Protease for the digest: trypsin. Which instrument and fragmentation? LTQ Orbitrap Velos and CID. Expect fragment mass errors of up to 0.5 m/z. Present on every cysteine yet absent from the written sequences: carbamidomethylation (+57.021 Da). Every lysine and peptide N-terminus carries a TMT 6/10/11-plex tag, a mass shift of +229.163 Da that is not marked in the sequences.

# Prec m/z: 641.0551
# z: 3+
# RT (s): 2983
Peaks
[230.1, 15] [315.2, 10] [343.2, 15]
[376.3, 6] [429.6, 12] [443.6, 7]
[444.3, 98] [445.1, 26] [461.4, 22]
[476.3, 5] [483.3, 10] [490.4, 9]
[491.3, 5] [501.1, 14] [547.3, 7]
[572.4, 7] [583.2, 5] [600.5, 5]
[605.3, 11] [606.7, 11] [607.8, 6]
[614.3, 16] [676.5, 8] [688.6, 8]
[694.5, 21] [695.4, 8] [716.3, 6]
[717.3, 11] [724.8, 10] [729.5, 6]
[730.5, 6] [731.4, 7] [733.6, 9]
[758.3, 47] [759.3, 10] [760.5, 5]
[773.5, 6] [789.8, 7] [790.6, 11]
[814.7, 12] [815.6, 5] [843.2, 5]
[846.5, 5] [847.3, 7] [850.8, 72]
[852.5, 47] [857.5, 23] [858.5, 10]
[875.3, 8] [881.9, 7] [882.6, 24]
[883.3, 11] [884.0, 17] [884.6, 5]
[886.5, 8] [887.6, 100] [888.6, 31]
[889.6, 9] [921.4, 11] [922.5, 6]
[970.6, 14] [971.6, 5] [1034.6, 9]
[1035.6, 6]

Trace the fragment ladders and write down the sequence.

In neutral form, the 3+ precursor at m/z 641.0551 has a mass of 1920.143 Da.

From the C-terminus, the y series, with water plus one proton (19.018) as its origin:
y1 376.3: +357.3 = K(+229.16)
y2 733.6: +357.3 = K(+229.16)
y3 790.6: +57.0 = G
y4 887.6: +97.0 = P
Gap between the last y ion and the whole peptide (MH+): 1033.6 = unidentified residues

Stepping through the b ions from the N-terminus, beginning from a proton (1.007):
b1 343.2: +342.2 = L/I with the terminal +229.16
b2 490.4: +147.2 = perhaps F, or M(+15.99)
b3 547.3: +56.9 = G
b5 758.3: +211.0 = a gap, perhaps N + P
b6 921.4: +163.1 = Y
b7 1034.6: +113.2 = L/I

Together the steps give L<147.2>G<211.0>YLPGKK, with each open stretch written as its mass. I and L are not distinguished.

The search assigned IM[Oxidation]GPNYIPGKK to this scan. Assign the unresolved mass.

147.2: M[Oxidation], 147.035 by calculation
211.0: PN, 211.096 by calculation
Its calculated mass is 1920.148 Da, and the precursor gives 1920.143.

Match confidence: 99%
Peaks accounted for:
ion	m/z
y1	376.3
y2	733.6
y3	790.6
y4	887.6
y4++	444.3
y5++	501.1
b1	343.2
b2	490.4
b3	547.3
b5	758.3
b6	921.4
b6++	461.4
b7	1034.6
a1	315.2
b5 isotope	759.3
y4 isotope	888.6
b6 isotope	922.5
b7 isotope	1035.6